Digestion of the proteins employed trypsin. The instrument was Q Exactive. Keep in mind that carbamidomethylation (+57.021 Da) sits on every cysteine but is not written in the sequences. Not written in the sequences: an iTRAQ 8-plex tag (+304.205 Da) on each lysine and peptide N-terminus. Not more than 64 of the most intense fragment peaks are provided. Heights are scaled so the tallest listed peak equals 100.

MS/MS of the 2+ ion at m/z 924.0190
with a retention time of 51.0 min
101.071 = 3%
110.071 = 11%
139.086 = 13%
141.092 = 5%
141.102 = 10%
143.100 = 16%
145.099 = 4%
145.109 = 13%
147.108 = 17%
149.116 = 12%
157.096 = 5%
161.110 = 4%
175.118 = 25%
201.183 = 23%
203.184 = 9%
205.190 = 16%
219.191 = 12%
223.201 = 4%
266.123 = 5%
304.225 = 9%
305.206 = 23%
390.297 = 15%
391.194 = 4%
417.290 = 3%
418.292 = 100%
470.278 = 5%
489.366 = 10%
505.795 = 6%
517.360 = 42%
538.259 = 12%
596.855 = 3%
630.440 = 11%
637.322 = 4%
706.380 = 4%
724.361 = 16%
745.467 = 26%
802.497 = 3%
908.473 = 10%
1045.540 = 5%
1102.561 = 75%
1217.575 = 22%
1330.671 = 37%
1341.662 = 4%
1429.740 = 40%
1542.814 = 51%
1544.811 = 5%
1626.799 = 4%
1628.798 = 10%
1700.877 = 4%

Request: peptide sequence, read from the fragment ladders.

The precursor has m/z 924.0190 and charge 2+, which gives a neutral mass of 1846.023 Da.

y ions read from the C-terminal end; the starting point is water plus a proton (19.018):
y1 175.118: +156.100 = R
y3 391.194: +216.076 = a mass that would fit D + T, or E + S
y4 538.259: +147.065 = F
y5 637.322: +99.063 = V
y6 724.361: +87.039 = S
y8 908.473: +184.112 = a mass that would fit A + L/I
y9 1045.540: +137.067 = H
y10 1102.561: +57.021 = G
y11 1217.575: +115.014 = D
y12 1330.671: +113.096 = L/I
y13 1429.740: +99.069 = V
Subtracting the last y ion from MH+: 417.29 = L/I with the terminal +304.21

With a proton (1.007) as the starting point, the b ladder from the N-terminus reads:
b1 418.292: +417.285 = L/I with the terminal +304.21
b2 517.360: +99.068 = V
b3 630.440: +113.080 = L/I
b4 745.467: +115.027 = D
b5 802.497: +57.030 = G

The steps fix LVLDGH(184.112 Da)SVF(216.076 Da)R, where a mass stands for residues that they leave open. L stands for leucine or isoleucine, which have the same mass.

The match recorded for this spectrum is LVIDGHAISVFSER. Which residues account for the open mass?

184.112 Da is AI, whose residues add up to 184.121.
216.076 Da is SE, whose residues add up to 216.075.
Its calculated mass is 1846.026 Da, and the precursor gives 1846.023.

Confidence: 99%
Matched peaks: 110.071 (H immonium), 175.118 (y1), 266.123 (int GHA), 390.297 (a1), 391.194 (y3), 418.292 (b1), 489.366 (a2), 505.795 (b7^2), 517.360 (b2), 538.259 (y4), 596.855 (b9-18^2), 630.440 (b3), 637.322 (y5), 706.380 (y13-18^2), 724.361 (y6), 745.467 (b4), 802.497 (b5), 908.473 (y8), 1045.540 (y9), 1102.561 (y10), 1217.575 (y11), 1330.671 (y12), 1429.740 (y13)